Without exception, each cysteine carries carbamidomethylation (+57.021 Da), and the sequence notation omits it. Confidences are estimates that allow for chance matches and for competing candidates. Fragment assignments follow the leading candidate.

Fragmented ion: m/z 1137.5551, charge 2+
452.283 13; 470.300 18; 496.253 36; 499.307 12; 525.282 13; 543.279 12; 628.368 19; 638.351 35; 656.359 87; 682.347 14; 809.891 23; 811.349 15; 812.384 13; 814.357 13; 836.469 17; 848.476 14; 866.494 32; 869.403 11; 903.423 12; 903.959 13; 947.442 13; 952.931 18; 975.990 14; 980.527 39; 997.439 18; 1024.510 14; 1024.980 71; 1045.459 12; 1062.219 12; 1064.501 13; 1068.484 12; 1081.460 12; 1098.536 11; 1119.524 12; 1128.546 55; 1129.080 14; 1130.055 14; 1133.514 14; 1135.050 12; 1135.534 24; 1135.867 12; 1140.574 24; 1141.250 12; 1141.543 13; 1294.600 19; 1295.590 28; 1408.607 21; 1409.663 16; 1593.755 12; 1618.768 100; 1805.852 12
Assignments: y3 at 496.25 | y4 at 682.35 | y6 at 997.44 | y7 at 1068.48 | y9 at 1294.60 | y10 at 1408.61 | y12 at 1618.77 | y12^2 at 809.89 | b5 at 470.30 | b7 at 656.36 | b9 at 866.49 | b10 at 980.53 | b5-18 at 452.28 | b7-18 at 638.35 | b9-18 at 848.48 | a7 at 628.37 | precursor-18^2 at 1128.55
Proposed sequence: ILGSVGEPINPEAWEWYWK 0.90
Modifications: none; Formula: C110H152N24O29; Mass error: -8.8 ppm; Share of listed intensity explained: 51%; Backbone bonds with an ion: 8 of 18

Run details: Digestion was done with trypsin.